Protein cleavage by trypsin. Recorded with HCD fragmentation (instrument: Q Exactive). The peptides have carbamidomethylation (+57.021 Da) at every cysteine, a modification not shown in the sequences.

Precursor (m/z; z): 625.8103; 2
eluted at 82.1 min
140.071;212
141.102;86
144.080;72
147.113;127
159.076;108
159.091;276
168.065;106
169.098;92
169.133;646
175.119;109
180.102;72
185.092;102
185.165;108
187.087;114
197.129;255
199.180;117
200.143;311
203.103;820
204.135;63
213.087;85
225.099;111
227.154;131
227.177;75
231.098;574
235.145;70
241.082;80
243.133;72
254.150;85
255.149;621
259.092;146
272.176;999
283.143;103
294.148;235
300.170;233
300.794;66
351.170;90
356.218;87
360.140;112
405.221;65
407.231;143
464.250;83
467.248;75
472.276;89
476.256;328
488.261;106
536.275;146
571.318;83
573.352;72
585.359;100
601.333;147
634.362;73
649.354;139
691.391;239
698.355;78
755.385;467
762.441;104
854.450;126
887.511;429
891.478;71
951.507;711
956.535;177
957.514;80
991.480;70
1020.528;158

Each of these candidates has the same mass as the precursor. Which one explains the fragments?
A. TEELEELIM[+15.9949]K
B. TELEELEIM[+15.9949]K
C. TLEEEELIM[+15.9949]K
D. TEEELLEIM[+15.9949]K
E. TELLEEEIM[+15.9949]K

The answer is TEEELLEIM[+15.9949]K, option D. Per candidate, the matched b and y ions number 8 for A, 7 for B, 4 for C, 10 for D and 6 for E.

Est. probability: 99%
Peaks accounted for: y1 = 147.113 | y2 = 294.148 | y3 = 407.231 | y4 = 536.275 | y5 = 649.354 | y6 = 762.441 | y7 = 891.478 | y8 = 1020.528 | b2 = 231.098 | b3 = 360.140 | y4-CH4SO = 472.276 | y5-CH4SO = 585.359 | y8-CH4SO = 956.535 | b2-H2O = 213.087 | a2 = 203.103 | int(ELL) = 356.218
Another precursor seems to contribute: WLPVGPHIM[+15.9949]GK (2+), giving y2 = 204.135 | b2 = 300.170 | y3 = 351.170 | y4 = 464.250 | y7 = 755.385 | y8 = 854.450 | y9 = 951.507